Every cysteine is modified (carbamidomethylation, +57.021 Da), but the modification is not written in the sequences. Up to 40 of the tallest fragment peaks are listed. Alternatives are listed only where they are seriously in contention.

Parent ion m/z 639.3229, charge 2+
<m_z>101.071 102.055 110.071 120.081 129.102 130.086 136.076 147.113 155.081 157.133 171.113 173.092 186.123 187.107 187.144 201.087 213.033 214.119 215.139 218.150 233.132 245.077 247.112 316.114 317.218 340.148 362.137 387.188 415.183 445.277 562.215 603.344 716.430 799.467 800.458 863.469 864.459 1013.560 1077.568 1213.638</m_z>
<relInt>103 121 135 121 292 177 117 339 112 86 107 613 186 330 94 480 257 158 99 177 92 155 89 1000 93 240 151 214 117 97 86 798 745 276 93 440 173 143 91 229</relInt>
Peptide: AEDVM(+15.99)IGTQVAK, almost certain
Error: -1.6 ppm; Backbone bonds with an ion: 9 of 11; Protein match: Prostaglandin reductase 1 (ptgr1.1, Q5PRB9); Residues: 60-71; Organism: Danio rerio; Measured neutral mass: 1276.631 Da; Residues whose order the peaks leave open: A1-E2, G7-T8
What each peak is: 101.071 [immonium Q]; 102.055 [immonium E]; 129.102 [y1-H2O]; 130.086 [y1-NH3]; 147.113 [y1]; 171.113 [int IG]; 173.092 [a2]; 201.087 [b2]; 218.150 [y2]; 245.077 [int ED]; 247.112 [int VM(+15.99)]; 316.114 [b3]; 317.218 [y3]; 362.137 [int DVM(+15.99)]; 387.188 [a4]; 415.183 [b4]; 445.277 [y4]; 562.215 [b5]; 603.344 [y6]; 716.430 [y7]; 799.467 [y8-CH4SO]; 863.469 [y8]; 1013.560 [y10-CH4SO]; 1077.568 [y10]

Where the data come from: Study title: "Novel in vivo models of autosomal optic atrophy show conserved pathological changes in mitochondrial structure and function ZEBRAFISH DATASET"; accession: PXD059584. This sample is of Danio rerio origin. 25 larval heads lysed in LYSE buffer with beads and sonication; iST kit (PreOmics) digestion; C18 nano-LC (Ultimate 3000 RSLCnano) on Q Exactive, HCD; MaxQuant label-free quantification. Sample conditions: material: larval heads. Cleaved with trypsin. Note that the instrument was Q Exactive. Note that fragments of known charge are reported as if singly charged.